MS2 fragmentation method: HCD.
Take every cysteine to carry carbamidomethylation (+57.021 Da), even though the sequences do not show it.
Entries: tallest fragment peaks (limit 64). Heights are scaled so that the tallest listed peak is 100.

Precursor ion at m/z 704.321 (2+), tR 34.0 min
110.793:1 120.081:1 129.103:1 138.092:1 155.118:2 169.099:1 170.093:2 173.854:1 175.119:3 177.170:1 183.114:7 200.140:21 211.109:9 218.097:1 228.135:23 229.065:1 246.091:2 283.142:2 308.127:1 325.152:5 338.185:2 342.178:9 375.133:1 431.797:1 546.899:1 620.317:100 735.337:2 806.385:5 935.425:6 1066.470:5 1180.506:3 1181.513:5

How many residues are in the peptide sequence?
It contains 12 residues.

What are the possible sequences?
1. NLNMEADPGQYR (almost certain, 99%)

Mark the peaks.
175.119,y1
200.140,a2
211.109,b2-NH3
218.097,int NM-CO
228.135,b2
246.091,int NM
283.142,int PGQ
325.152,b3-NH3
338.185,y2
342.178,b3
375.133,int NME
620.317,y5
735.337,y6
806.385,y7
935.425,y8
1066.470,y9
1180.506,y10